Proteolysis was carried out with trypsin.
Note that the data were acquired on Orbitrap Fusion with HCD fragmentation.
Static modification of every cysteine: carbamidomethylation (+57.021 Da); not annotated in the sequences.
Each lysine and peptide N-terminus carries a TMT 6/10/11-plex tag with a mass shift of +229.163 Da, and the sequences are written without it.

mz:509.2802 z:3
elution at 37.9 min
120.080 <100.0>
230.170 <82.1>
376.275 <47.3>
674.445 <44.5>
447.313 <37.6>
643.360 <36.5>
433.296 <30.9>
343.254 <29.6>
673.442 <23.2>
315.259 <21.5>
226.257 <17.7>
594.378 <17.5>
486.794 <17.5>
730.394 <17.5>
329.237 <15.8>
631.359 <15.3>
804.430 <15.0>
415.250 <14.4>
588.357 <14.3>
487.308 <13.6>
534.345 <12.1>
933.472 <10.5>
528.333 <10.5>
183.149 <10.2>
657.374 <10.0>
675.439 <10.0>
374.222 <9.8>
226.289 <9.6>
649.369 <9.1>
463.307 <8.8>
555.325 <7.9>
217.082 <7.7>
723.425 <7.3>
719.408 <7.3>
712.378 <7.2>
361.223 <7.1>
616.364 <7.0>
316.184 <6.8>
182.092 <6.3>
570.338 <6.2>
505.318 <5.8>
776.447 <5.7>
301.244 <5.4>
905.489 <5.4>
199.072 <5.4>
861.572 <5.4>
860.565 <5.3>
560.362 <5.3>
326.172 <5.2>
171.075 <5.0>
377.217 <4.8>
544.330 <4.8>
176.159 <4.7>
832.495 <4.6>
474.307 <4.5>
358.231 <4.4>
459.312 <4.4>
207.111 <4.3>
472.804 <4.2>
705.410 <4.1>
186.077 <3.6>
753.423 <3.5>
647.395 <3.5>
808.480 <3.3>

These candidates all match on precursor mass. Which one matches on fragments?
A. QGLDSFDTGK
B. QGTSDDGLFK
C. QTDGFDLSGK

The peptide is QGLDSFDTGK (A). Count of matched b and y ions: 9 for A, 4 for B and 3 for C.

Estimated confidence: 99%
Marked peaks: 120.080 -> immonium F, 230.170 -> intact tag, 316.184 -> y_4-18^2, 358.231 -> b_1, 376.275 -> y_1, 415.250 -> b_2, 433.296 -> y_2, 528.333 -> b_3, 534.345 -> y_3, 631.359 -> y_4-18, 643.360 -> b_4, 649.369 -> y_4, 712.378 -> b_5-18, 730.394 -> b_5